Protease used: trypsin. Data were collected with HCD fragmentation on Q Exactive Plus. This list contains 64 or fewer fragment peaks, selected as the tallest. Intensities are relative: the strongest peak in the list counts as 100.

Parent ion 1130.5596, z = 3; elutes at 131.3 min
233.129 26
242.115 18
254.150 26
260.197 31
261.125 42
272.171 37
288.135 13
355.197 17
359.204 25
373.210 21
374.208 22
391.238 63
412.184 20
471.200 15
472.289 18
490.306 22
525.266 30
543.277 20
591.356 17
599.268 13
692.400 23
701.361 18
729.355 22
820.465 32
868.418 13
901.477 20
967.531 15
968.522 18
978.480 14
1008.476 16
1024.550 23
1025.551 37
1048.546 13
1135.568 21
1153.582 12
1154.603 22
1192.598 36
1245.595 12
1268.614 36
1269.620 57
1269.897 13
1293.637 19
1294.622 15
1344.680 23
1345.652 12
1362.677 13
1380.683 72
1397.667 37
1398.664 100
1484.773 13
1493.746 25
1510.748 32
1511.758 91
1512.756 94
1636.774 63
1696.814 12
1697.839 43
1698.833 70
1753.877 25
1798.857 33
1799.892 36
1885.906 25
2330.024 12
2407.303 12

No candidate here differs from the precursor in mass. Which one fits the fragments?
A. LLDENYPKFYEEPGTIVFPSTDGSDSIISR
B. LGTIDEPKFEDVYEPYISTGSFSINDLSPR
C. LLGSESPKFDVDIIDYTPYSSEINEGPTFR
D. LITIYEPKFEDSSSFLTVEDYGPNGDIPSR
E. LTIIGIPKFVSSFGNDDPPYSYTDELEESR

(B)

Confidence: high, 99%
Peak assignments: b3-H2O (254.150) | y2 (272.171) | int. EPK (355.197) | y3 (359.204) | int. PYI (374.208) | y4 (472.289) | y6 (701.361) | y8 (901.477) | y9 (1048.546) | y10 (1135.568) | y11 (1192.598) | b11 (1245.595) | y22 2+ (1268.614) | y12 (1293.637) | b12 (1344.680) | y13-H2O (1362.677) | y13 (1380.683) | y14 (1493.746) | b14 (1636.774) | y16 (1753.877)